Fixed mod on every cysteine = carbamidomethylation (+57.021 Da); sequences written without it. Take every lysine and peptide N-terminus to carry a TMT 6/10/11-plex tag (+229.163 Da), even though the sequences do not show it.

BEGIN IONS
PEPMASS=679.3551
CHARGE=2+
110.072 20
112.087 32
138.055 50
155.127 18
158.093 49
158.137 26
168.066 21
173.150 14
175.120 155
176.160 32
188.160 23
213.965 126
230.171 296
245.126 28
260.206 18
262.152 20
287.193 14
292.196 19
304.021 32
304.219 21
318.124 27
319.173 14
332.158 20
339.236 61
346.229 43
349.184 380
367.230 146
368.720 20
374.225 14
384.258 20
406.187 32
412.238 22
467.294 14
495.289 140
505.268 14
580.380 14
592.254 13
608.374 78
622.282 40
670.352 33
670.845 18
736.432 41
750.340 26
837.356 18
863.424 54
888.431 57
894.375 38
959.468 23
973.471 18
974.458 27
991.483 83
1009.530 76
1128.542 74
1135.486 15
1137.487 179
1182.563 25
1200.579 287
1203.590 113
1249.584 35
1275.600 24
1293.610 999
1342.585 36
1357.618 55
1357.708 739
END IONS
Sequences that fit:
1. HQLQSADSSR: very high, 99%
Error: +0.6 ppm
Intensity explained: 51%
Backbone bonds with an ion: 8 of 9
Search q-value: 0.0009
Organism: Homo sapiens
Neutral mass: 1356.696 Da
Stretches of unproven order: A6-D7
Fragment assignments: imm(H) (110.072), imm(R-NH3) (112.087), y1-NH3 (158.093), y1 (175.120), cleaved tag (230.171), y2-NH3 (245.126), y2 (262.152), y3-NH3 (332.158), a1 (339.236), y3 (349.184), b1 (367.230), b5^2 (412.238), a2 (467.294), b2 (495.289), b7^2 (505.268), a3 (580.380), b3 (608.374), y6 (622.282), precursor-H2O^2 (670.352), precursor-NH3^2 (670.845), b4 (736.432), y7 (750.340), y8 (863.424), y9-H2O (973.471), y9-NH3 (974.458), y9 (991.483), b7 (1009.530), precursor (1357.708)

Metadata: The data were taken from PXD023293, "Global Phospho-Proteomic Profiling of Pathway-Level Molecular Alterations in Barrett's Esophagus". Source species: Homo sapiens. Proteolytic enzyme: trypsin. Measured on Q Exactive HF-X. Multiply charged fragments may be listed at their singly charged m/z, since the data were charge-deconvoluted.